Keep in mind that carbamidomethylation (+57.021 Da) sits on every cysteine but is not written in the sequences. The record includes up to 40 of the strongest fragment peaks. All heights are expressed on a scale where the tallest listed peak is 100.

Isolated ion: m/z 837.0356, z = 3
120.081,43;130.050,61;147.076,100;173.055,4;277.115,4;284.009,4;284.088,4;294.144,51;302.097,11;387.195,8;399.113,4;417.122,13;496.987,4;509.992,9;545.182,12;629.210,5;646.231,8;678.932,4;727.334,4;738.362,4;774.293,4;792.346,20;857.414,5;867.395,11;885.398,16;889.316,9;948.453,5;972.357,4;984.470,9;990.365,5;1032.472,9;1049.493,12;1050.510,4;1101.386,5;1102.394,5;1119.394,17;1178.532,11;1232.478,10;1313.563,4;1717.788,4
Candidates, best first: {"DGEDQTQDTELVETRPAGDGTFQ": "99%"}
Calculated monoisotopic mass: 2508.0888 Da
Precursor mass error: -1.5 ppm
Matched intensity: 86%
Measured neutral mass: 2508.085 Da
Annotated peaks:
- immonium F, 120.08
- y1-NH3, 130.05
- y1, 147.08
- b2, 173.06
- y2-NH3, 277.12
- b3-H2O, 284.09
- y2, 294.14
- b3, 302.10
- int ETR, 387.20
- b4-H2O, 399.11
- b4, 417.12
- b5, 545.18
- b6-NH3, 629.21
- b6, 646.23
- b7, 774.29
- y8, 792.35
- b8, 889.32
- y9, 948.45
- b9-H2O, 972.36
- b9, 990.37
- y10-NH3, 1032.47
- y10, 1049.49
- b10-H2O, 1101.39
- b10-NH3, 1102.39
- b10, 1119.39
- y11, 1178.53
- b11, 1232.48
- b12-H2O, 1313.56
- y16-H2O, 1717.79

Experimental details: Biological source: Homo sapiens. Note that fragmentation was by HCD.